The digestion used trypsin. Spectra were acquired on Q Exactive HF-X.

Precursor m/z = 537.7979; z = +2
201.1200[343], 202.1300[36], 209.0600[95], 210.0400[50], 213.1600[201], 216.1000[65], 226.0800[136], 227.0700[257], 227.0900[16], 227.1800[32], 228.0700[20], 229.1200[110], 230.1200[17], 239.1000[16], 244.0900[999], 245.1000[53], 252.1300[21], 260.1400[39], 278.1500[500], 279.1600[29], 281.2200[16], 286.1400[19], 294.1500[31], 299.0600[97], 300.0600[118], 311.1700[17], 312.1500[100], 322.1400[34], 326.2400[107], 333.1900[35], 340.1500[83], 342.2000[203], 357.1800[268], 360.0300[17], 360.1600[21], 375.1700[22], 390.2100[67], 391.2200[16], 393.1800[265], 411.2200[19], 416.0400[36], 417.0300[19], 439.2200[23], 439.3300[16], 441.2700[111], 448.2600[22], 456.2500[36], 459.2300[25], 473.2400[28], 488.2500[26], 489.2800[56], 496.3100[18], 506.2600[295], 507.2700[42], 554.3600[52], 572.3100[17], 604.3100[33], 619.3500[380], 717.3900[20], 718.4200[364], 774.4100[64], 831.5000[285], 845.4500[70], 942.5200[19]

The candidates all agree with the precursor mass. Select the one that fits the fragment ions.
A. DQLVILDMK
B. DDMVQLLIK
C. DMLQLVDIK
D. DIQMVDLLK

Answer: A

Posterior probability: 0.99
Assignments: 278.1500: y2+; 393.1800: y3+; 506.2600: y4+; 619.3500: y5+; 718.4200: y6+; 831.5000: y7+; 244.0900: b2+; 357.1800: b3+; 456.2500: b4+; 260.1400: y2-H2O+; 375.1700: y3-H2O+; 488.2500: y4-H2O+; 942.5200: y8-NH3+; 226.0800: b2-H2O+; 227.0700: b2-NH3+; 340.1500: b3-NH3+; 439.2200: b4-NH3+; 216.1000: a2+; 213.1600: LV internal; 229.1200: LD internal; 342.2000: ILD internal; 360.1600: LDM internal; 439.3300: LVIL internal; 441.2700: VILD internal; 473.2400: ILDM internal